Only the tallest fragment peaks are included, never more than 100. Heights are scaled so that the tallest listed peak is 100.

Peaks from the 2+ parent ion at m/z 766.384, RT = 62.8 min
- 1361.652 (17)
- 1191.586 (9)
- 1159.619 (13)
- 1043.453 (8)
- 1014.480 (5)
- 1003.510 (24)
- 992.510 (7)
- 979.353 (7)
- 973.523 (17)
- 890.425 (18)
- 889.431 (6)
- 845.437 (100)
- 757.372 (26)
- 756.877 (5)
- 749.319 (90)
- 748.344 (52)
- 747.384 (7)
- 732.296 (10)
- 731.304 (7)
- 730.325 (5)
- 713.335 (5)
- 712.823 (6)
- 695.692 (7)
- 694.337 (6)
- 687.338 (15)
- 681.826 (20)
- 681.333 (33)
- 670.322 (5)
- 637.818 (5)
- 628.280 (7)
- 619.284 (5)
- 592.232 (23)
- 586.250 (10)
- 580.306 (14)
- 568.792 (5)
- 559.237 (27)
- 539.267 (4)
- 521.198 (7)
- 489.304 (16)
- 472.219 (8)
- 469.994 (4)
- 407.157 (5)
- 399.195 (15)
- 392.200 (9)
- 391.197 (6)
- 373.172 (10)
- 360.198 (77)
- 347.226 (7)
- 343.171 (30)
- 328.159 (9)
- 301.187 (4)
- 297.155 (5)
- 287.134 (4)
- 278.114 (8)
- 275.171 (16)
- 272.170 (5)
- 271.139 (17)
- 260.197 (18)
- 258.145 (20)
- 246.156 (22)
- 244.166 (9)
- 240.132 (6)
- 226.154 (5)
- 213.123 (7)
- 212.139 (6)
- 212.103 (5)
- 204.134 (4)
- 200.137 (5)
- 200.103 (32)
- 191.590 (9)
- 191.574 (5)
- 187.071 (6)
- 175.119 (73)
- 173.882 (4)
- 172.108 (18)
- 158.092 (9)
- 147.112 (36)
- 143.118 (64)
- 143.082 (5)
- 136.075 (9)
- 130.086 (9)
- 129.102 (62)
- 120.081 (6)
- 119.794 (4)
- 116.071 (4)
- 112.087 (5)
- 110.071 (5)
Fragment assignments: y1 = 147.112; y2 = 260.197; y3 = 347.226; y5 = 489.304; y9 = 845.437; y10 = 973.523; y12^2 = 580.306; y13^2 = 637.818; y14 = 1361.652; y14^2 = 681.333; b2 = 258.145; b3 = 373.172; b5 = 559.237; b6 = 687.338; b10 = 1043.453; y1-18 = 129.102; y1-17 = 130.086; b2-18 = 240.132; b13-17^2 = 628.280; a1 = 143.118; precursor-18^2 = 757.372
Rank 1: (cam)-LSDGEKPGSDAASLK
Assignment confidence: 85%
Close rivals: none in contention
PTMs: carbamidomethylation on the N-terminus | Formula: C63H106N18O26 | Monoisotopic mass: 1530.7526 Da | Explained intensity: 38% | Bond coverage: 9 of 14 | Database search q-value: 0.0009 | Neutral mass: 1530.753 Da

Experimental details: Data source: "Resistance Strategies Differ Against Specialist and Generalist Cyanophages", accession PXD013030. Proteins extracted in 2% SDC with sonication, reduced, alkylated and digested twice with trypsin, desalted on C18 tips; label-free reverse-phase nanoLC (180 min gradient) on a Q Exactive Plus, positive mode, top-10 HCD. Conditions of this sample: organism: Synechococcus; treatment: cyanophage infection. The protease used was trypsin. Fragmentation by HCD.